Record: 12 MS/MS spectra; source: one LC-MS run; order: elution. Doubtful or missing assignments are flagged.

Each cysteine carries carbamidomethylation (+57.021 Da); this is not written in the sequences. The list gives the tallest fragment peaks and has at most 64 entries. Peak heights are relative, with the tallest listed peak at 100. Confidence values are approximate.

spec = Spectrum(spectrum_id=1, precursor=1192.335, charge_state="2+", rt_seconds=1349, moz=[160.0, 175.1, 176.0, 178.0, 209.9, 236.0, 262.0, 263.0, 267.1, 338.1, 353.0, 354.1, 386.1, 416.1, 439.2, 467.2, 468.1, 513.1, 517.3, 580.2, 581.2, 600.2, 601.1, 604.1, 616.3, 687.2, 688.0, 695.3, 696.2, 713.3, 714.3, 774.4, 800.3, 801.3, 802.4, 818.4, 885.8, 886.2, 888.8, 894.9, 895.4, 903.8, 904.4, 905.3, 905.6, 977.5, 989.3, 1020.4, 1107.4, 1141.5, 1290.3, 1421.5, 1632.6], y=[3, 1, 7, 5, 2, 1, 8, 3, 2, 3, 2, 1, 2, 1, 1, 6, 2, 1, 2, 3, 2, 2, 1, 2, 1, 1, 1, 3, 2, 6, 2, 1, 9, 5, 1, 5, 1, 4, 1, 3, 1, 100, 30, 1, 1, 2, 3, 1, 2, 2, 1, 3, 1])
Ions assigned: no ion series assigned
Top hit: no peptide assigned

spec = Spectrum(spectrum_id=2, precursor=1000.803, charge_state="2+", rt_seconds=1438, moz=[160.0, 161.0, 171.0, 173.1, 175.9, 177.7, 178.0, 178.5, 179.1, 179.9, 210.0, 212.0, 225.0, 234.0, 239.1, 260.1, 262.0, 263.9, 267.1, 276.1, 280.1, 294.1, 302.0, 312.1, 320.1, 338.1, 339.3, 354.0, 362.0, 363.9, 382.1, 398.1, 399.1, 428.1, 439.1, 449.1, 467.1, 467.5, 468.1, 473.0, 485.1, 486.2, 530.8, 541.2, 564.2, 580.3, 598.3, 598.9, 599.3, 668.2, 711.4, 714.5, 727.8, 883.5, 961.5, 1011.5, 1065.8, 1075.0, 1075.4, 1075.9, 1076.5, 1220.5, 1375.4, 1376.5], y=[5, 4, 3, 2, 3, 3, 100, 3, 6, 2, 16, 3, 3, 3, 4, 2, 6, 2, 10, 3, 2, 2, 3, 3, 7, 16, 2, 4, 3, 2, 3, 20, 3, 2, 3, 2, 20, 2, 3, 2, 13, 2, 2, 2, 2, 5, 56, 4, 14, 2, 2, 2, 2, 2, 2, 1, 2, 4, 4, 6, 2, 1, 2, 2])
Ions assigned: no ion series assigned
Top hit: no peptide assigned

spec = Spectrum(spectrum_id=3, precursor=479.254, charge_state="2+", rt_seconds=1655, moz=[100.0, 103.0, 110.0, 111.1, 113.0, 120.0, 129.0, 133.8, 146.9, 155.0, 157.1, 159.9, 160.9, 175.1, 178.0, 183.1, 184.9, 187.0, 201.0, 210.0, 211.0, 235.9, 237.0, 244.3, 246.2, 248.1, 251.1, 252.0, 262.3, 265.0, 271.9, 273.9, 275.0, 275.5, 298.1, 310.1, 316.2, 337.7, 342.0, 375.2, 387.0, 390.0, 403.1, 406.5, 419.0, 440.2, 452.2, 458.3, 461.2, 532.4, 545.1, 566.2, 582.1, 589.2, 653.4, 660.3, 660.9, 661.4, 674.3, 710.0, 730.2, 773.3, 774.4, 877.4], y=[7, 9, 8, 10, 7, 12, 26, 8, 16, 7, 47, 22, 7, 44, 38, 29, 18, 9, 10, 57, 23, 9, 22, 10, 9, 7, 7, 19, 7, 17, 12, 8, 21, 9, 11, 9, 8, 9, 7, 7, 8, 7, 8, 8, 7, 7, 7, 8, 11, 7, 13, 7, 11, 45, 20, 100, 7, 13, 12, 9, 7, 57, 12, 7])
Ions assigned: {"660.3": "y6", "773.3": "y7", "157.1": "a2", "589.2": "y5", "175.1": "y1", "184.9": "b2", "774.4": "y7 13C", "298.1": "b3", "403.1": "y3"}
Top hit: SPLAGEEVR - 98%
Modifications: none; Chemical formula: C40H68N12O15

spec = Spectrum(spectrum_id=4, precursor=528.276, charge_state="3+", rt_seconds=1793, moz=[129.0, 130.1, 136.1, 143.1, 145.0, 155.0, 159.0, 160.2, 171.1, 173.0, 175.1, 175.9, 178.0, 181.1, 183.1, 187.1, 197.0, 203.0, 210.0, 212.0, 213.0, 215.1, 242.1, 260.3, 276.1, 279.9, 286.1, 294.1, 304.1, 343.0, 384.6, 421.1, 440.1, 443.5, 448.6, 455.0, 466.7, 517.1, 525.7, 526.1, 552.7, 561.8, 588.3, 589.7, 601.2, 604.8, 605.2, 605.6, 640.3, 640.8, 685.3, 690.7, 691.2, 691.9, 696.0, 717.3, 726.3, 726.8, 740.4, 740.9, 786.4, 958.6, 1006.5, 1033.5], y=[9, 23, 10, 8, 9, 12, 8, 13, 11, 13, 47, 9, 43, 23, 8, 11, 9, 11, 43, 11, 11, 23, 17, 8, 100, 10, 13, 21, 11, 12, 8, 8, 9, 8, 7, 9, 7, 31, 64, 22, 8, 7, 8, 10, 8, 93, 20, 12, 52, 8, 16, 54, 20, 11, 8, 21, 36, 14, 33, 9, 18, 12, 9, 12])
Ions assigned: {"276.1": "a3", "604.8": "b13 2+ or y12 2+", "525.7": "y10 2+", "690.7": "y14 2+", "640.3": "y13 2+", "175.1": "y1", "726.3": "y15 2+", "740.4": "y7", "286.1": "b3-H2O", "304.1": "b3", "203.0": "b2", "696.0": "b15-H2O 2+", "448.6": "y8 2+", "561.8": "y11 2+"}
Top hit: MATASAPGRPGPNSLR - 99%
Modifications: none; Chemical formula: C65H111N23O21S

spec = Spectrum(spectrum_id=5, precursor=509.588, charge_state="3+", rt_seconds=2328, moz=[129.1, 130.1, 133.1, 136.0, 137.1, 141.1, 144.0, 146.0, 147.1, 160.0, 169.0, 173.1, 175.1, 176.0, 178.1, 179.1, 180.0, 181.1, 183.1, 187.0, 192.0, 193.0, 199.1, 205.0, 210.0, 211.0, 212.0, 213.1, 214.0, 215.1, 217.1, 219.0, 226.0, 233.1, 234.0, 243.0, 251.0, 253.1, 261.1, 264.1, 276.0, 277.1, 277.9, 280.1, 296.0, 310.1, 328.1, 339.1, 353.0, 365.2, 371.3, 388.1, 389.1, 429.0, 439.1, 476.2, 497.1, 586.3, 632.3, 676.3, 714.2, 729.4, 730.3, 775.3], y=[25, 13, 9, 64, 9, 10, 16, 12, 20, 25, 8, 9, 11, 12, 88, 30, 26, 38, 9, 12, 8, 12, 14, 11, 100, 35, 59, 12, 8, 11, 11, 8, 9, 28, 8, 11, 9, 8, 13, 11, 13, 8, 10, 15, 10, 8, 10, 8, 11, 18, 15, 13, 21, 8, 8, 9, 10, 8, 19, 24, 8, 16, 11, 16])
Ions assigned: {"212.0": "b3 2+", "129.1": "y1-H2O", "147.1": "y1", "261.1": "y2", "339.1": "y6 2+"}
Top hit: KFM(ox)KVAEMGMPNK - 15% or KFMKVAEMGM(ox)PNK - 10% or KFMKVAEM(ox)GMPNK - 5%
The doubt is over which residue is modified.

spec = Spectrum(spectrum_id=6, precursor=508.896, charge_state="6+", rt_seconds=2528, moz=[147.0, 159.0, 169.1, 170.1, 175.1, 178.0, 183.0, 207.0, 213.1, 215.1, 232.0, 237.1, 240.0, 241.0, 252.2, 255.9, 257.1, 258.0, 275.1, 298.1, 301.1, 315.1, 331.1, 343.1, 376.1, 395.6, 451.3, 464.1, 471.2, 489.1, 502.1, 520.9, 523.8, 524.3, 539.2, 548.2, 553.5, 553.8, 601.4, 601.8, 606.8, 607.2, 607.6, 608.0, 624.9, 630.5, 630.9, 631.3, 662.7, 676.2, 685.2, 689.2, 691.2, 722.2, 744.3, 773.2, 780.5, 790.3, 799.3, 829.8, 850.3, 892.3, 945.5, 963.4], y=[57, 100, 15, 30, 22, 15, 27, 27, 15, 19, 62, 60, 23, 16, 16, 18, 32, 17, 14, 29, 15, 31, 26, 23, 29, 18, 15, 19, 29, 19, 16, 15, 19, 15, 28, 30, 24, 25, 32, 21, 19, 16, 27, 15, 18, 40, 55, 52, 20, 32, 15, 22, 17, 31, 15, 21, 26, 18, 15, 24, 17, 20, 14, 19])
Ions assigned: {"159.0": "immonium W", "147.0": "y1", "676.2": "y5", "257.1": "y2-H2O", "376.1": "y3", "539.2": "y4", "773.2": "y6-NH3", "790.3": "y6", "685.2": "b6-NH3", "275.1": "y2"}
Top hit: NSWQEGDTYTCVVMHEALHNHYTQK - 90%
Modifications: only the fixed ones; Chemical formula: C131H190N38O43S2

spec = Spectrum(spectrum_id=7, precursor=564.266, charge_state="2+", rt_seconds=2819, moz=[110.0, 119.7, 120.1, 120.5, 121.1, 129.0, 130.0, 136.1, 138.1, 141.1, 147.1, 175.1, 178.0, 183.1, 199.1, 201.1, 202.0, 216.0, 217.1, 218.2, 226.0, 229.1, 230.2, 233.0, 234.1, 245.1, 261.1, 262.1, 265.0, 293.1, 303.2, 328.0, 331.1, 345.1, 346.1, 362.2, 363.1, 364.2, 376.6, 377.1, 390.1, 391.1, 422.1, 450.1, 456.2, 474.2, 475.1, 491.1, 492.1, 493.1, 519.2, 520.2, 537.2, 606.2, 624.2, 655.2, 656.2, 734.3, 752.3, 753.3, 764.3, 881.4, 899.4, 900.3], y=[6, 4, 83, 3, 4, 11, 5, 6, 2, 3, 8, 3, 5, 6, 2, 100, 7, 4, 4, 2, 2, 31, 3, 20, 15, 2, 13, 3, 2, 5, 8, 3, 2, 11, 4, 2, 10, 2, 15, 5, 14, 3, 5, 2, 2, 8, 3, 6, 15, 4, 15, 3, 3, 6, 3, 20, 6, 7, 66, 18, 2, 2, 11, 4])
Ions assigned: {"201.1": "a2", "120.1": "immonium F", "752.3": "y6", "229.1": "b2", "655.2": "y5", "753.3": "y6 13C", "492.1": "y4", "234.1": "y2", "376.6": "y6 2+", "899.4": "y7", "129.0": "y1-H2O", "345.1": "y3-H2O", "363.1": "y3", "474.2": "y4-H2O", "147.1": "y1", "734.3": "y6-H2O", "656.2": "y5 13C", "136.1": "immonium Y", "217.1": "y2-NH3", "900.3": "y7 13C", "493.1": "y4 13C", "881.4": "y7-H2O", "450.1": "y7 2+", "364.2": "y3 13C"}
Top hit: DLFPYEESK - 98%
Modifications: none; Chemical formula: C52H74N10O18

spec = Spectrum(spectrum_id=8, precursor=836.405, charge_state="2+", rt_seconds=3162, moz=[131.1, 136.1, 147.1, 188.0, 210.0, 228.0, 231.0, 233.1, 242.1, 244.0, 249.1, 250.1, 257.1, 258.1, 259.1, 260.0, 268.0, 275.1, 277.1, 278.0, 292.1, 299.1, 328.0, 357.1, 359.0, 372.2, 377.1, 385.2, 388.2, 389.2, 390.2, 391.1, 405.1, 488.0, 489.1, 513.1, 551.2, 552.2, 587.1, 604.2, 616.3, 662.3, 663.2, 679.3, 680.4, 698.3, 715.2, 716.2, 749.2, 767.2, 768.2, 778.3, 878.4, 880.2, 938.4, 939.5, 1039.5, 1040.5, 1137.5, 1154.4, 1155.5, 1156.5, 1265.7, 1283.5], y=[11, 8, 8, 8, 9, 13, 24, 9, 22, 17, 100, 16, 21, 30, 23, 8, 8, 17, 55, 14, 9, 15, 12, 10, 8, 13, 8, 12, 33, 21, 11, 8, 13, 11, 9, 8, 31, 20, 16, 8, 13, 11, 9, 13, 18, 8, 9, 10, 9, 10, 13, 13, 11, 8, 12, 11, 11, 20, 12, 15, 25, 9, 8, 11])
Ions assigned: {"249.1": "a2", "277.1": "b2", "388.2": "y3", "551.2": "y4", "258.1": "y2-NH3", "257.1": "y2-H2O", "275.1": "y2", "1154.4": "y9", "778.3": "y6", "679.3": "y5", "616.3": "b5-NH3", "372.2": "b3-H2O", "938.4": "y7", "1137.5": "y9-NH3", "1039.5": "y8", "662.3": "y5-NH3", "716.2": "b6-H2O", "136.1": "immonium Y", "698.3": "y11 2+", "147.1": "y1"}
Top hit: EFLQDTCVQYIQK - 99%
Modifications: only the fixed ones; Chemical formula: C74H114N18O24S

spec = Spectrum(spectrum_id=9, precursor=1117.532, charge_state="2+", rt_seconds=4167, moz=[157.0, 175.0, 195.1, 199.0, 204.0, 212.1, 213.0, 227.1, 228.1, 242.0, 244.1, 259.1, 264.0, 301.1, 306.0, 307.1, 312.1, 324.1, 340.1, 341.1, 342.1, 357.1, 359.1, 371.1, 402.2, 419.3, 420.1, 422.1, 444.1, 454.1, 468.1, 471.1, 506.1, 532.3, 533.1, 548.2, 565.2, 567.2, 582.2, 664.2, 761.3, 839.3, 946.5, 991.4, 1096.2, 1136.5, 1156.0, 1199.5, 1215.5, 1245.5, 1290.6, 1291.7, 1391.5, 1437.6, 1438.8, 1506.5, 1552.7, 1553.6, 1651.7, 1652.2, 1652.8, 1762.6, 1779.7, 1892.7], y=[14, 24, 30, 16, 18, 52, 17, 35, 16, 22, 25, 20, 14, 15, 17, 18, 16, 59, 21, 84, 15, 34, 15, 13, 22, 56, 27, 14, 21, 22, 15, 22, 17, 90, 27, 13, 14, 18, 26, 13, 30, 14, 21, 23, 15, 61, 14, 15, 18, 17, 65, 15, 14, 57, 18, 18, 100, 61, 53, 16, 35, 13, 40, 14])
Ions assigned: no ion series assigned
Top hit: not identified

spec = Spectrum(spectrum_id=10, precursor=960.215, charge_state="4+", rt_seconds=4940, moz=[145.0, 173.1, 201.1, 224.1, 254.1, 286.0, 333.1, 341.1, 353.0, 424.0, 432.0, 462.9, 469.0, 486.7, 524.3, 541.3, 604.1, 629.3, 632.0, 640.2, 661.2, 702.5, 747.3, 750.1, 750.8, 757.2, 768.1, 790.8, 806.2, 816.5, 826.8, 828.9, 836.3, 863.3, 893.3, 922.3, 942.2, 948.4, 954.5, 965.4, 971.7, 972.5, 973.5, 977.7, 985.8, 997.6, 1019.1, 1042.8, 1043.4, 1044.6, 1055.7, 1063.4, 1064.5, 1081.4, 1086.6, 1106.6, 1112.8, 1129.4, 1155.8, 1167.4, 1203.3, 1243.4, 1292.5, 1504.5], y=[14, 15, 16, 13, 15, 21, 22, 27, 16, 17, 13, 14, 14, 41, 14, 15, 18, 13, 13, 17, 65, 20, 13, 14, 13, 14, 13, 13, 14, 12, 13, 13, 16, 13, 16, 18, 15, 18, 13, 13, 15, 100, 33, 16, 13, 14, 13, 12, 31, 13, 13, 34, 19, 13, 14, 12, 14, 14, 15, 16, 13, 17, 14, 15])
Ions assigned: no ion series assigned
Top hit: not identified

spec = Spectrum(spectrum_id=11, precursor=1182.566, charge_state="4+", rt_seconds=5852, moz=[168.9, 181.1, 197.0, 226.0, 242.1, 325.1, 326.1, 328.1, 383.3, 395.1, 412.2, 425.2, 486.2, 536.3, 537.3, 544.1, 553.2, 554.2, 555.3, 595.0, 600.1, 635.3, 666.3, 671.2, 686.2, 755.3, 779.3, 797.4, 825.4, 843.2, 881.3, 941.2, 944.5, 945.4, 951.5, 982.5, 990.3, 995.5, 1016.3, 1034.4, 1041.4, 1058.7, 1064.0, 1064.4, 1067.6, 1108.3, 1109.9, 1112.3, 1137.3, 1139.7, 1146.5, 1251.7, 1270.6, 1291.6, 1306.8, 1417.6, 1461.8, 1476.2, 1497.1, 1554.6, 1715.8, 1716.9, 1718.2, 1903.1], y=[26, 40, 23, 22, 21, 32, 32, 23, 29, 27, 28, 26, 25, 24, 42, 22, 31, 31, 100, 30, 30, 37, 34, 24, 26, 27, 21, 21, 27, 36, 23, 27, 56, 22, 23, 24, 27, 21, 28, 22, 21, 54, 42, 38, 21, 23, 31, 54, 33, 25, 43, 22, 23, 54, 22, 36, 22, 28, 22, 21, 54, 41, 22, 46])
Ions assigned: no ion series assigned
Top hit: no confident match

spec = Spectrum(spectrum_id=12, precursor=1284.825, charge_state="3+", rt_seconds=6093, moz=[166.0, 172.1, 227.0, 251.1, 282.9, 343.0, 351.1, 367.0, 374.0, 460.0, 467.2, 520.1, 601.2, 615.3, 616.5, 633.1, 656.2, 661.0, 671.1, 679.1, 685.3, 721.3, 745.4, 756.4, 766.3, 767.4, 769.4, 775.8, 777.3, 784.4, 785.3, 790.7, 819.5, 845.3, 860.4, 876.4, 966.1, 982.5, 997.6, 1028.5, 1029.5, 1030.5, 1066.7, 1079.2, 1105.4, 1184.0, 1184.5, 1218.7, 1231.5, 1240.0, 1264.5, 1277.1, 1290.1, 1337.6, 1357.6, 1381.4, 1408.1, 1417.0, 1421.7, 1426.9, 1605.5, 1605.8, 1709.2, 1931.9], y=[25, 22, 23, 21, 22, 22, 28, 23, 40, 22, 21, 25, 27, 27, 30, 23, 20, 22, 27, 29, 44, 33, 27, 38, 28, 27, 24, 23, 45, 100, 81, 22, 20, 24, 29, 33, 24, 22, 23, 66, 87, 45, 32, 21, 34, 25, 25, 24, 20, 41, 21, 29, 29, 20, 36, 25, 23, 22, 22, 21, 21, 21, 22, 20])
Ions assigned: no ion series assigned
Top hit: no confident match

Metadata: The protein sample was treated with trypsin for digestion. The experiment used HCD for fragmentation. Expect fragment mass errors of up to 0.5 m/z.